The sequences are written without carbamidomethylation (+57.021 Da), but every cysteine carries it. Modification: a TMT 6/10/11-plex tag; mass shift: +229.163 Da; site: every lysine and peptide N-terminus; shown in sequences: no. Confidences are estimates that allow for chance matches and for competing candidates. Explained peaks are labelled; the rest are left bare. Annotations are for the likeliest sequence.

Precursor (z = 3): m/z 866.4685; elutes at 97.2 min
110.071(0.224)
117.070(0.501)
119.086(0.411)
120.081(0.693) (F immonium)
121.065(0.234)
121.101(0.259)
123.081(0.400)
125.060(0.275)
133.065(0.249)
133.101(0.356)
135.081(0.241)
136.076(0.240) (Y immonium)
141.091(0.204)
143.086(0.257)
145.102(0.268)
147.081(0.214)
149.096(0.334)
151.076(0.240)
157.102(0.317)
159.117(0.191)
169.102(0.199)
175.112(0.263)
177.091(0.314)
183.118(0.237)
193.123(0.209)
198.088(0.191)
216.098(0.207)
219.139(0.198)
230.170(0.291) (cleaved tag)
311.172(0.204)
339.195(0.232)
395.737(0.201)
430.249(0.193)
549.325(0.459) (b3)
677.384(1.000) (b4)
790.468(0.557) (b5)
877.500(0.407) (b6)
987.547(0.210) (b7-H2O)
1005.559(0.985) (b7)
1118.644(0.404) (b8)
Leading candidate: YGVQLSQIQSVISGFEAQLSDV, 90%
Intensity explained: 40%
Backbone bonds with an ion: 6 of 21
Protein: Keratin, type I cytoskeletal 19 (Krt19, P19001)
Location: 334-355
Organism: Mus musculus
Observed mass: 2596.384 Da

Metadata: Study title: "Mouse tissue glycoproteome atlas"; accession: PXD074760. This one is from Mus musculus. Recorded for this sample: strain: C57BL/6N; material: small intestine; extract: glycopeptide enriched (ZIC-HILIC); sex: 5 male and 5 female mice plus pooled reference in one TMT set. Digestion enzyme: trypsin. Which instrument and fragmentation? Orbitrap Exploris 240 and HCD.